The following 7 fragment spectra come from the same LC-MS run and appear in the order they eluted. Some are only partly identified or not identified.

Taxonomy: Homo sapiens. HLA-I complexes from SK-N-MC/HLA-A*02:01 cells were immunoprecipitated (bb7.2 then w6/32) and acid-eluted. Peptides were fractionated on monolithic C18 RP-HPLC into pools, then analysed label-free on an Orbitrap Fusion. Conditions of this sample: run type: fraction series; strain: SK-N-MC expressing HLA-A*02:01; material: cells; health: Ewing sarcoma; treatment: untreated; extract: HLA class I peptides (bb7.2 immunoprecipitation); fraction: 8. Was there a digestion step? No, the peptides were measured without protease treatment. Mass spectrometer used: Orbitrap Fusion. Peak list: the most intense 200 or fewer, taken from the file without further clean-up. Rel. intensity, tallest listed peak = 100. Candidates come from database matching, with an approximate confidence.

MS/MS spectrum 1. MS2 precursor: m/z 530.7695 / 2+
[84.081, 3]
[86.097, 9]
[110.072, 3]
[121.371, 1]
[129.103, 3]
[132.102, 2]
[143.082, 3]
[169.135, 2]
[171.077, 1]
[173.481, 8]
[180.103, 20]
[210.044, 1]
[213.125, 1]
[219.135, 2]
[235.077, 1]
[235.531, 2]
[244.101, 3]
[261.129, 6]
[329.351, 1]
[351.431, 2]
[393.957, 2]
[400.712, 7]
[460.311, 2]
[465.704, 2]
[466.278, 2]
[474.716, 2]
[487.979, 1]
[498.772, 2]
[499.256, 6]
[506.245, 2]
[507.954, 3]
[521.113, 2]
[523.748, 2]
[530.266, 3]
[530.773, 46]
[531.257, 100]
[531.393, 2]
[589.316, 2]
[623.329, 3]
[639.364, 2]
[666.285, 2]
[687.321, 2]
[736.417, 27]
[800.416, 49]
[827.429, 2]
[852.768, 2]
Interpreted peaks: no ion series assigned
Top candidate: no confident match

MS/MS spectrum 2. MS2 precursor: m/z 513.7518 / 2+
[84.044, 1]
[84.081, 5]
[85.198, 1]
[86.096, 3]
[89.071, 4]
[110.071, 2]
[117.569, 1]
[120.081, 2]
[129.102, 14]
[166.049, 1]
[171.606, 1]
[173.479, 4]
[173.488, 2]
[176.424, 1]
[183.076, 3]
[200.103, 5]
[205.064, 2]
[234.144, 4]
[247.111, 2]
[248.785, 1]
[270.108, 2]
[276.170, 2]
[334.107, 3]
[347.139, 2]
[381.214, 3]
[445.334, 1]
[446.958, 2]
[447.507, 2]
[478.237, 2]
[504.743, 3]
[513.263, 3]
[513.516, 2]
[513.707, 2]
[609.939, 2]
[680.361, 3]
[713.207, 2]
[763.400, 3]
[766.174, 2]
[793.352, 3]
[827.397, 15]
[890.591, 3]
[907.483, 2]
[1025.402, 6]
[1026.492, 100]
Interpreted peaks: immonium E-H2O = 84.04; immonium K-NH3 = 84.08; immonium L/I = 86.10; immonium F = 120.08; b2-NH3 = 183.08; b2 = 200.10; y2 = 234.14; internal-M(ox)GE = 334.11; b3 = 347.14; y3 = 381.21; y8 2+ = 478.24; precursor-H2O 2+ = 504.74; y6 = 680.36; y7-CH4SO = 763.40; b7 = 793.35; y7 = 827.40; precursor = 1026.49
Top candidate: AQM(ox)GEIFKS 0.95
Calculated mass: 1025.4852 Da; Precursor mass error: +3.8 ppm; Intensity explained: 70%; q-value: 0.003; From protein: CASP8-associated protein 2 (CASP8AP2, Q9UKL3)

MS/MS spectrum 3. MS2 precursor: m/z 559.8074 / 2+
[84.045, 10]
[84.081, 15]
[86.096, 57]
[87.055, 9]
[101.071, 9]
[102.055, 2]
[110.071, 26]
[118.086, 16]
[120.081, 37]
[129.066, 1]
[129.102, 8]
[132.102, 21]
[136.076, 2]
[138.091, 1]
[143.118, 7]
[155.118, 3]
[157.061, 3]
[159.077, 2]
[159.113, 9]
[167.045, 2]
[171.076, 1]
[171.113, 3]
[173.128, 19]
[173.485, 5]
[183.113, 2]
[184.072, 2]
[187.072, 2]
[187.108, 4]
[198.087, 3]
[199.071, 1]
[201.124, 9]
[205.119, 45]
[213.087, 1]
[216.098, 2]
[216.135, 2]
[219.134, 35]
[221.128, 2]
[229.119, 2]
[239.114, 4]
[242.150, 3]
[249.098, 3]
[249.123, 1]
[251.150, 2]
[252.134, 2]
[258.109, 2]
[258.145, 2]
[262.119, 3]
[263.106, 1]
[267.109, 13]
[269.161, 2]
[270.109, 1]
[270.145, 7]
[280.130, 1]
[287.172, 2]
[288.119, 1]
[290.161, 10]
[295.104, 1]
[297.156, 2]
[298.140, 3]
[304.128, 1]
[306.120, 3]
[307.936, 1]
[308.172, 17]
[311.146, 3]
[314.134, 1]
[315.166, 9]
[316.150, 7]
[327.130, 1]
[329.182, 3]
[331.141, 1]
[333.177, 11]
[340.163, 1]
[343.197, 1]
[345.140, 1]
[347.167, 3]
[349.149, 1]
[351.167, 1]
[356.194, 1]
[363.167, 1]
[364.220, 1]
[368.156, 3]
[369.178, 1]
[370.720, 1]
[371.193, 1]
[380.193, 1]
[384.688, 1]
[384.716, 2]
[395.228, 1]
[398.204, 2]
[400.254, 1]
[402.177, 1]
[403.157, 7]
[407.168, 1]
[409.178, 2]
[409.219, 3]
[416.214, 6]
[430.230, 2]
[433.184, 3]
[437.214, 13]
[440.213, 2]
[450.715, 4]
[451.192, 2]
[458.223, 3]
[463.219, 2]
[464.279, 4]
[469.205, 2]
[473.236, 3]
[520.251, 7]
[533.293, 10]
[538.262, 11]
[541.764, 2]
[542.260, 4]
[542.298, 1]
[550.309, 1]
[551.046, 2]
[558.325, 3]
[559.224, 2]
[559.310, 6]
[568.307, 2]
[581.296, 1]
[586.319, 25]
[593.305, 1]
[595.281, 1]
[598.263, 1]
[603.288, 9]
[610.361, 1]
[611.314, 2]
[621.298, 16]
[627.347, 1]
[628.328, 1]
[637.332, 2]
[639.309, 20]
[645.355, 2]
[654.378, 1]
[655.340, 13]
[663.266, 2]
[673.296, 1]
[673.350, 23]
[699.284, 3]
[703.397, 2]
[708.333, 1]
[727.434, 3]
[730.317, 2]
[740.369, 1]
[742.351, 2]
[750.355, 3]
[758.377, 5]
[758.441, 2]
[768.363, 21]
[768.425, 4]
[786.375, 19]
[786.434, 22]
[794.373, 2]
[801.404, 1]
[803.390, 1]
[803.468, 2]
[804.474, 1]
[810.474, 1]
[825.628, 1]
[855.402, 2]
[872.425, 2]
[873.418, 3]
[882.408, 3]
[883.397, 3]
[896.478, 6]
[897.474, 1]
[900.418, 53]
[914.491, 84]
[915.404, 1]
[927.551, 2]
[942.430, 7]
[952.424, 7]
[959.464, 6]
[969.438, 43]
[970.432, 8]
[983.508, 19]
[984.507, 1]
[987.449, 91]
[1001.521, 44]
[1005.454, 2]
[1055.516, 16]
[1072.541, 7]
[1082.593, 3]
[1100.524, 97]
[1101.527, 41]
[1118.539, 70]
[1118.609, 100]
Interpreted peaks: immonium E-H2O = 84.05; immonium K-NH3 = 84.08; immonium L/I = 86.10; immonium Q = 101.07; immonium E = 102.06; y1 = 118.09; y2-H2O = 187.11; y2 = 205.12; b2 = 216.14; internal-AEG = 258.11; internal-GLS = 258.15; b3-H2O = 269.16; internal-SAE-H2O = 270.11; b3-NH3 = 270.15; b3 = 287.17; internal-SAE = 288.12; y3-H2O = 315.17; y3-NH3 = 316.15; internal-SLQ = 329.18; y3 = 333.18; internal-SAEG = 345.14; internal-AEGL = 371.19; b8-H2O 2+ = 384.72; b4-H2O = 398.20; b4 = 416.21; b5 = 473.24; y5 = 533.29; a6 = 558.33; b6-H2O = 568.31; b6 = 586.32; a7 = 645.36; b7-H2O = 655.34; b7 = 673.35; y7 = 703.40; a8 = 758.44; b8-H2O = 768.43; b8 = 786.43; b9-H2O = 896.48; b9-H2O M+1 = 897.47; b9 = 914.49; b10-H2O = 983.51; b10-H2O M+1 = 984.51; b10 = 1001.52; precursor = 1118.61
Top candidate: KSAEGLSLQSV 0.99
Calculated mass: 1117.5979 Da; Precursor mass error: +2.1 ppm; Intensity explained: 37%; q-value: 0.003; From protein: Mannose-P-dolichol utilization defect 1 protein (MPDU1, O75352)

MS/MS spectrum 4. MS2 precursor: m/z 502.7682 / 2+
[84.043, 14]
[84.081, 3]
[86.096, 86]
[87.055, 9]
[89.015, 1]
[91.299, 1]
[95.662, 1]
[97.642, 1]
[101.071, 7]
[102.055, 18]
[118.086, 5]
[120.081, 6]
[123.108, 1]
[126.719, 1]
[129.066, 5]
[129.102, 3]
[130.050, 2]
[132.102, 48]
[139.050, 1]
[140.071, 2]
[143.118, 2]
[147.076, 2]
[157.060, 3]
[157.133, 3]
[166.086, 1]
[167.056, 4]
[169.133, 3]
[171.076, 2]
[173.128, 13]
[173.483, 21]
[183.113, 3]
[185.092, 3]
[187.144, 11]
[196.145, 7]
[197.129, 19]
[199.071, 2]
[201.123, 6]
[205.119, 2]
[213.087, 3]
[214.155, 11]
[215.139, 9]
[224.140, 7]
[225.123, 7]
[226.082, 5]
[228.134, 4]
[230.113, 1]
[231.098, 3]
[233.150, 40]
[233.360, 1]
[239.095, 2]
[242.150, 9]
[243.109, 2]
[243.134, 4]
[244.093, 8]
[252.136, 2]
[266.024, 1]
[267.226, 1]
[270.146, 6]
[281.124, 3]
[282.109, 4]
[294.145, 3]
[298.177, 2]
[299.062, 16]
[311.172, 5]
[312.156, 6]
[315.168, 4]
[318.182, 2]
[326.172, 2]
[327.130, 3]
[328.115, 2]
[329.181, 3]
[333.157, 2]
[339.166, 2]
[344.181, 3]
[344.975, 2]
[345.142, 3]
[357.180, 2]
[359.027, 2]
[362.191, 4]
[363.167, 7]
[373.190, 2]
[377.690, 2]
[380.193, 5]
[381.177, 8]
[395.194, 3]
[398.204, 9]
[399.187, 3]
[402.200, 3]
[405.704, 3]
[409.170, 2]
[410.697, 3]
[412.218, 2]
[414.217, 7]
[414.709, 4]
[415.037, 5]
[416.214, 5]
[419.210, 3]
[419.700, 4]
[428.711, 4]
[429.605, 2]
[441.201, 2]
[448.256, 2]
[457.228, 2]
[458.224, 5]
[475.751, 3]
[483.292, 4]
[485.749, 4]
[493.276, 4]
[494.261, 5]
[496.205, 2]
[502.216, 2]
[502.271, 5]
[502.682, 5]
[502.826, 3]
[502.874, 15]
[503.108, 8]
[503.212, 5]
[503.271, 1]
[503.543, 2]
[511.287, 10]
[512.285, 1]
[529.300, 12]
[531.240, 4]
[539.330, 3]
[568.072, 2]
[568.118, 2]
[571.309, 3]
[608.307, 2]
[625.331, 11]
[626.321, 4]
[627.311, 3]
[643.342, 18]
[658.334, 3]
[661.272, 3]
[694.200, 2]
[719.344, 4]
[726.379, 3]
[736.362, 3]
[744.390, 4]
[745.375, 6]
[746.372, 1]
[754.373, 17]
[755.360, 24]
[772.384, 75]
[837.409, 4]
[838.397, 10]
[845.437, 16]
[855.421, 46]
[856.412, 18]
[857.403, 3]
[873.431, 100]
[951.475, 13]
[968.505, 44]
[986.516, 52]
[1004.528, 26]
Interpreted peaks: immonium L/I = 86.10; immonium N = 87.06; a1 = 101.07; immonium E = 102.06; y1 = 132.10; internal-LS-CO = 173.13; internal-LS-H2O = 183.11; internal-LS = 201.12; internal-ET-H2O = 213.09; a2 = 214.16; y2-H2O = 215.14; b2-H2O = 224.14; b2-NH3 = 225.12; internal-NE-H2O = 226.08; internal-LN = 228.13; internal-ET = 231.10; y2 = 233.15; b2 = 242.15; internal-NE = 244.09; b3-H2O = 311.17; b3-NH3 = 312.16; internal-SLN = 315.17; internal-NET-H2O = 327.13; b3 = 329.18; internal-LNE-H2O = 339.17; y3-H2O = 344.18; internal-NET = 345.14; internal-LNE = 357.18; y3 = 362.19; b4-H2O = 398.20; b4-NH3 = 399.19; internal-SSLN = 402.20; b4 = 416.21; y4-H2O = 458.22; b5-H2O = 511.29; b5 = 529.30; y5-H2O = 571.31; b6-H2O = 625.33; b6 = 643.34; a7 = 744.39; y7-H2O = 745.38; y7-H2O M+1 = 746.37; b7-H2O = 754.37; b7-NH3 = 755.36; b7 = 772.38; a8 = 845.44; b8-H2O = 855.42; b8-NH3 = 856.41; b8 = 873.43; precursor = 1004.53
Top candidate: QLSSLNETI 0.98
Calculated mass: 1003.5186 Da; Precursor mass error: +3.2 ppm; Intensity explained: 60%; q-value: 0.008; From protein: Spatacsin (SPG11, Q96JI7)

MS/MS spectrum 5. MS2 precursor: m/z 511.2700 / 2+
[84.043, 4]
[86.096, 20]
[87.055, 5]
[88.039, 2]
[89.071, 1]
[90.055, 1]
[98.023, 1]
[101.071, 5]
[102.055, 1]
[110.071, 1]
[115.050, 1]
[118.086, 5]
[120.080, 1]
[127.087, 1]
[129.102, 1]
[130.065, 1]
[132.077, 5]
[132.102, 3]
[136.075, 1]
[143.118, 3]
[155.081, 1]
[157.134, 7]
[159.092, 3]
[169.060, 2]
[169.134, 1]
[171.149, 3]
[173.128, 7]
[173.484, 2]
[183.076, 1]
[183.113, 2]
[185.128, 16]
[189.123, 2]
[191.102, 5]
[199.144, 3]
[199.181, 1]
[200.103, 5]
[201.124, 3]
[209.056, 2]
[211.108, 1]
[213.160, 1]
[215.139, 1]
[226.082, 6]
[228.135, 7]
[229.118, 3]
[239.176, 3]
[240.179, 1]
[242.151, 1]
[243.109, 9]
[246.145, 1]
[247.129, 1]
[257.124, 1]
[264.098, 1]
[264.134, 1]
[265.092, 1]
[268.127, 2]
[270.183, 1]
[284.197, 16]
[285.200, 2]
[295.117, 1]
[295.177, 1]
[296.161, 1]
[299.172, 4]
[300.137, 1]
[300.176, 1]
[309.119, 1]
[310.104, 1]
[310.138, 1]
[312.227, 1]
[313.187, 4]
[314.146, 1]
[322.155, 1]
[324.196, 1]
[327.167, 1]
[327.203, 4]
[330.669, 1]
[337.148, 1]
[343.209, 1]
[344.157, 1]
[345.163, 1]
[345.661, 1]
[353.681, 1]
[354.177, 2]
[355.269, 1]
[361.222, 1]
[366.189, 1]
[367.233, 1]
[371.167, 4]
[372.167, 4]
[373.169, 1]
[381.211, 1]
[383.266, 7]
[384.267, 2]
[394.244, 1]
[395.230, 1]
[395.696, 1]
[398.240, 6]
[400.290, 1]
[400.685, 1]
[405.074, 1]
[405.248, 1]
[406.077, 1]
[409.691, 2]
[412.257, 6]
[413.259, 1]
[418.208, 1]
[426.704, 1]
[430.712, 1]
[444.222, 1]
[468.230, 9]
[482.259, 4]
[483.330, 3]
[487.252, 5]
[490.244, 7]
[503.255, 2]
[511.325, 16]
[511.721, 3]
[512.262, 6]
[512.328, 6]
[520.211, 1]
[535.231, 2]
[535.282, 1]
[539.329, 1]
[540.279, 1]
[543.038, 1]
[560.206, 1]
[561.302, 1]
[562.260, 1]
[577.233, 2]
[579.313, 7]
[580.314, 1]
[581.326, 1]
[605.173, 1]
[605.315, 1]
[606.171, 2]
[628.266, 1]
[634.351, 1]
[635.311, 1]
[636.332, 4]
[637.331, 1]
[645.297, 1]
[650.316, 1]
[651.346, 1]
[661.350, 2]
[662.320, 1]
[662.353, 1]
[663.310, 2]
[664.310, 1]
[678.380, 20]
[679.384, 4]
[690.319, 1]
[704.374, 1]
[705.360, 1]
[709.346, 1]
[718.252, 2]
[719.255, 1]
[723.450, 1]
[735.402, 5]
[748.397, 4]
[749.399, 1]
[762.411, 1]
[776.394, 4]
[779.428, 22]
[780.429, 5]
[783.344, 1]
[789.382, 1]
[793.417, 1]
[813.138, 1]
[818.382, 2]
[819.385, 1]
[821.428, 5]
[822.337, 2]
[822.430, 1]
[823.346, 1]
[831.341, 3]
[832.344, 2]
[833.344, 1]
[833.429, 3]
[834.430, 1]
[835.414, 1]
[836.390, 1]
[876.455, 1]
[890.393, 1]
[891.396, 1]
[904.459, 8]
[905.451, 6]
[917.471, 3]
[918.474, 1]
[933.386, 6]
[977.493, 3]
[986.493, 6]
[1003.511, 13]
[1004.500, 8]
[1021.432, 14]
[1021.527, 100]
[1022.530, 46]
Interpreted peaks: immonium L/I = 86.10; y1-H2O = 88.04; immonium H = 110.07; a2 = 173.13; b2-H2O = 183.11; b2 = 201.12; y2 = 243.11; a3 = 270.18; y3 = 344.16; y3 M+1 = 345.16; y7-H2O 2+ = 353.68; a4 = 367.23; internal-PSPV = 381.21; b4 = 395.23; b5 = 482.26; y5 = 540.28; b6-H2O = 561.30; b6 = 579.31; b6 M+1 = 580.31; b7 = 678.38; b7 M+1 = 679.38; b8 = 779.43; b8 M+1 = 780.43; y8 = 821.43; y8 M+1 = 822.43; precursor = 1021.53; precursor M+1 = 1022.53
Top candidate: SLPPSPVTHS 0.50
Probably co-isolated: GQWYGPNTV [z=2] - y1 = 118.09; b3 = 372.17; y5 = 487.25; b4 = 535.23; y6 = 650.32; y7 = 836.39

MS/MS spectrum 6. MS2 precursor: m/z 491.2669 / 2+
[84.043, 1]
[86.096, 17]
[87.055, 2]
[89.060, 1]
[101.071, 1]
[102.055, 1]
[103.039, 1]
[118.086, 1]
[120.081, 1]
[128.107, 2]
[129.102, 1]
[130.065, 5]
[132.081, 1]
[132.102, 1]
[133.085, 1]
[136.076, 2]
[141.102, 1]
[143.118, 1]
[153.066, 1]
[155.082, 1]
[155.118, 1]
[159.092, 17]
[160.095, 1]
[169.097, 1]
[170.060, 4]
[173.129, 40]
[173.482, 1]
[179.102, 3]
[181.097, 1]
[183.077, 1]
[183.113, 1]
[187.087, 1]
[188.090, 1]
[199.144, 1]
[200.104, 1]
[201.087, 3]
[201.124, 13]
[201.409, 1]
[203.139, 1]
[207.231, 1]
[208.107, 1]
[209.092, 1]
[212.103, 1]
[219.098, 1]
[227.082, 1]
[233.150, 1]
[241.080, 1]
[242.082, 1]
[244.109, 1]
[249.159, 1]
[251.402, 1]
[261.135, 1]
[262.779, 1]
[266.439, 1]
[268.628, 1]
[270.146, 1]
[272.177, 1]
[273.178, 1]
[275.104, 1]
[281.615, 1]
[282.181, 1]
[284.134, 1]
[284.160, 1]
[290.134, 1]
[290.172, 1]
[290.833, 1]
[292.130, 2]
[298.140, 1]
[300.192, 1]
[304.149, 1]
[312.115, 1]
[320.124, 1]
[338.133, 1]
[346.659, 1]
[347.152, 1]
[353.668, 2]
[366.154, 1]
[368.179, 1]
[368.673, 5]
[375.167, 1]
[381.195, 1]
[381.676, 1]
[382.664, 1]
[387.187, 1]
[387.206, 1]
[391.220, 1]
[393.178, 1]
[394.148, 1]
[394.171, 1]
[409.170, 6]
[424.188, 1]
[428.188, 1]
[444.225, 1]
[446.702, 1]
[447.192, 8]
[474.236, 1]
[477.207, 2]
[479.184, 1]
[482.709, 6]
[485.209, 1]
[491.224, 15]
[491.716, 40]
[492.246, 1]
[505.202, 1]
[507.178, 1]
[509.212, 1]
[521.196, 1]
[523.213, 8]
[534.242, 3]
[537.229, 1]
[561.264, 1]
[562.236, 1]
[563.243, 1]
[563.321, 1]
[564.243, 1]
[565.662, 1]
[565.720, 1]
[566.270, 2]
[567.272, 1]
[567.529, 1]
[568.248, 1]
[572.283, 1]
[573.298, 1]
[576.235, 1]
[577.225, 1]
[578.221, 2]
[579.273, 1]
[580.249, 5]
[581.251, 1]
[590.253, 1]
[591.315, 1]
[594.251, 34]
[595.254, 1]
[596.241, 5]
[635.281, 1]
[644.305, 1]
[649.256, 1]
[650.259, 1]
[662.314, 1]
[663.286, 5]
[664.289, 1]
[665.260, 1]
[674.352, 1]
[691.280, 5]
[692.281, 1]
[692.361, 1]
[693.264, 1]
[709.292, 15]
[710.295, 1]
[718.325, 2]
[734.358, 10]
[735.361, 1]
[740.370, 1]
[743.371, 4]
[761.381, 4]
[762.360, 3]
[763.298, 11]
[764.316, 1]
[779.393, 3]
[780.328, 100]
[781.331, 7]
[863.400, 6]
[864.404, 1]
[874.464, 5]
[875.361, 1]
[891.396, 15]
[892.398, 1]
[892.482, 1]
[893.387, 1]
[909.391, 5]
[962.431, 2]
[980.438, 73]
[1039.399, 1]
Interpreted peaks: immonium Q-NH3 = 84.04; immonium L/I = 86.10; immonium Q = 101.07; immonium Y = 136.08; y2 = 203.14; b2-NH3 = 275.10; y3 = 290.17; b2 = 292.13; b3-H2O = 375.17; y4 = 391.22; b3 = 393.18; b4-H2O = 474.24; a5 = 563.32; b5-H2O = 573.30; b5 = 591.32; b6-H2O = 674.35; b6 = 692.36; b7-H2O = 761.38; b7 = 779.39; b8-H2O = 874.46; b8 = 892.48
Top candidate: YQTVVTSLA 0.75

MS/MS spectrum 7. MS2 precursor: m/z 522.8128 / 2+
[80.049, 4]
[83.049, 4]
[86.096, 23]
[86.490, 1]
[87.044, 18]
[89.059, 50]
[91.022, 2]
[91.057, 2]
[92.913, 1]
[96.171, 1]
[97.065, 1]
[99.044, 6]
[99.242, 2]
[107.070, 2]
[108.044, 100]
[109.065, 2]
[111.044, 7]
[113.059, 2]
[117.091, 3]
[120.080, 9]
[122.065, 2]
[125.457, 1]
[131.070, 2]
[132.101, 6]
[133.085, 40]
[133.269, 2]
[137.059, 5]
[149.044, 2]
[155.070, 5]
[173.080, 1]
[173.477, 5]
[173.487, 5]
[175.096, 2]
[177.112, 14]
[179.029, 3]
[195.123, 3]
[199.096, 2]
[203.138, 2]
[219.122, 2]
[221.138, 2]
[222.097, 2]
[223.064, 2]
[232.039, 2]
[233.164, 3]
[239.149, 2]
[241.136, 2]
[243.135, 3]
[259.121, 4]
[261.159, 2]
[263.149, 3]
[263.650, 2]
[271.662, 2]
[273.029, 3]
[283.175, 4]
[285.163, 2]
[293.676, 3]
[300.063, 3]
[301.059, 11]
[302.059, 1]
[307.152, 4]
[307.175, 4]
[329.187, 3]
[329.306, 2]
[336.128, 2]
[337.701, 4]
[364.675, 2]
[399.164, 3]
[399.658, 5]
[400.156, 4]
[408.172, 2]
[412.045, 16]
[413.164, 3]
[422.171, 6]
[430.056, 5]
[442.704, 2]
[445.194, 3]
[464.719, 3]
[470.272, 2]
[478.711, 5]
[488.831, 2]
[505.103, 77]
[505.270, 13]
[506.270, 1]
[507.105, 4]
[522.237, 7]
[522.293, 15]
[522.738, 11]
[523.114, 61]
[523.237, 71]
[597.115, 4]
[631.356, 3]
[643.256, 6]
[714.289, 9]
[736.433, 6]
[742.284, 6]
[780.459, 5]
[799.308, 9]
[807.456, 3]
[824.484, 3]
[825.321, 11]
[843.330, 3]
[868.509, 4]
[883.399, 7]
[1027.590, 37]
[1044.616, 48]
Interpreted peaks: no ion series assigned
Top candidate: no peptide assigned